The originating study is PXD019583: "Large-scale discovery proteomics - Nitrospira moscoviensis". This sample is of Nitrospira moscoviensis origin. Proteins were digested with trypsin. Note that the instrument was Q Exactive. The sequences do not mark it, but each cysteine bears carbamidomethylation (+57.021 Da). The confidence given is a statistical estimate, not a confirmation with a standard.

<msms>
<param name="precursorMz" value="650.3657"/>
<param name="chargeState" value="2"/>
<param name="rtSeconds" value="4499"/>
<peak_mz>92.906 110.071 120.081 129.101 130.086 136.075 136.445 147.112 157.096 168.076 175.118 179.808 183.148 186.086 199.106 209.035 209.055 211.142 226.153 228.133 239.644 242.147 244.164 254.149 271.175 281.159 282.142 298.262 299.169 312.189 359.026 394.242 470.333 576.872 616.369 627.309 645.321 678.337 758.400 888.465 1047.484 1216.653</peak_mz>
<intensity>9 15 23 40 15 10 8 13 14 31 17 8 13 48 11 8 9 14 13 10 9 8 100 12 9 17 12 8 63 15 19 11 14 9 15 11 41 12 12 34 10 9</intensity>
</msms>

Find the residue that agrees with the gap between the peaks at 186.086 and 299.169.
The spacing comes out at 113.083. That corresponds to leucine or isoleucine (L/I), residue mass 113.084.

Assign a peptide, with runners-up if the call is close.
#1 QGILPLTFADPK, probability 0.99

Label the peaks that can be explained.
imm F 120.081, y1-18 129.101, y1-17 130.086, y1 147.112, b2-18 168.076, internal LP-28 183.148, b2 186.086, internal LP 211.142, y2-18 226.153, y2 244.164, a3 271.175, b3-18 281.159, b3-17 282.142, b3 299.169, internal PLT 312.189, b4-18 394.242, internal PLTFAD 645.321, y6 678.337, y8 888.465

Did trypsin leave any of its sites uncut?
No.

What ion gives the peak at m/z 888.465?
The signal at m/z 888.465 is annotated y8: the last 8 residues (PLTFADPK), charge 1+.

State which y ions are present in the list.
y1, y2, y6 and y8.